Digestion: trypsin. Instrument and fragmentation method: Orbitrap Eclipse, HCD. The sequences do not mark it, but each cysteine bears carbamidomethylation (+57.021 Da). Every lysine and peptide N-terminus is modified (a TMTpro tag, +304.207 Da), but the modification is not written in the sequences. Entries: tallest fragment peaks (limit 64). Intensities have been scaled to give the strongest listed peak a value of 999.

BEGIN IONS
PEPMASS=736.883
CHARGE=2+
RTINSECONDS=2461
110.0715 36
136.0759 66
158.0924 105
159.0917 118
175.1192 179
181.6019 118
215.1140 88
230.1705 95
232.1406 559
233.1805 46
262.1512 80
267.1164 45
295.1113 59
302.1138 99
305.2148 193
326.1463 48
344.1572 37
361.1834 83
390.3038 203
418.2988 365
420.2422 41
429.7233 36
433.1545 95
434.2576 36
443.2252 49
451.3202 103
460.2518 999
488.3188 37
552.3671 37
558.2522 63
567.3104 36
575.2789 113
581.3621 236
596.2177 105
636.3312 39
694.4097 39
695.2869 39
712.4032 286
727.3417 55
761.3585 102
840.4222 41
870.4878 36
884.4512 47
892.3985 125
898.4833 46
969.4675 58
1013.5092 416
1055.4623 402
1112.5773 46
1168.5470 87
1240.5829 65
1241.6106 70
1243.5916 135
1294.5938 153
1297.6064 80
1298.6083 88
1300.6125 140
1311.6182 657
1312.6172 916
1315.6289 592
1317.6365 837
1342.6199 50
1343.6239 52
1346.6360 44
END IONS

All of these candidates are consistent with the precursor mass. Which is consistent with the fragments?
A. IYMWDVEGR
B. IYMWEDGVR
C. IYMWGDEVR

Answer A: IYMWDVEGR.

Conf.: very strong
Labelled peaks:
mz,ion
136.08,immonium Y
158.09,y(1)-NH3+
159.09,immonium W
175.12,y(1)+
215.11,y(2)-NH3+
232.14,y(2)+
267.12,internal YM-CO
295.11,internal YM
302.11,internal WD
305.21,cleaved tag
344.16,y(3)-NH3+
361.18,y(3)+
390.30,a(1)+
418.30,b(1)+
433.15,internal MWD
443.23,y(4)-NH3+
460.25,y(4)+
558.25,y(5)-NH3+
575.28,y(5)+
581.36,b(2)+
596.22,internal YMWD
712.40,b(3)+
761.36,y(6)+
870.49,a(4)+
892.40,y(7)+
898.48,b(4)+
1013.51,b(5)+
1055.46,y(8)+
1112.58,b(6)+
1241.61,b(7)+